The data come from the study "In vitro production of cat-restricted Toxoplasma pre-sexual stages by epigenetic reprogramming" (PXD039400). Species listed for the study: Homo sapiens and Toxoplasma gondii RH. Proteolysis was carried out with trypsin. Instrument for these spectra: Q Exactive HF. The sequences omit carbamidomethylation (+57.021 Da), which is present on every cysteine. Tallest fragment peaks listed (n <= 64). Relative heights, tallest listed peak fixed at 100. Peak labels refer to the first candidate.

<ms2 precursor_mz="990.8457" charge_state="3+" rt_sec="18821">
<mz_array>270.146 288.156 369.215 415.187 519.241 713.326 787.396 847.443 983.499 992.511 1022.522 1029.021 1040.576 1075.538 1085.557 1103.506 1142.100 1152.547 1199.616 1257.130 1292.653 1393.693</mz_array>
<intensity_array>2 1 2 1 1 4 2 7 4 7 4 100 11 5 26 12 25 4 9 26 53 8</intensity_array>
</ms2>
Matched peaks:
ion	m/z
y18²⁺	1029.021
y23²⁺	1292.653
y19²⁺	1085.557
y22²⁺	1257.130
y20²⁺	1142.100
y21²⁺	1199.616
y8	847.443
b3-H2O	270.146
b4-H2O	369.215
b3	288.156
Proposed peptide: SVTVADDLLPLLEEEDRLDASAALVCR
Confidence: high, 90%
PTMs: only the fixed ones; Calculated monoisotopic mass: 2969.5016 Da; Bond coverage: 8 of 26; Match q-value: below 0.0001; Protein: DNA-directed RNA polymerase I subunit RPA12 (BN1205_001770, B6KHL5); Residues: 148-174; Organism: Toxoplasma gondii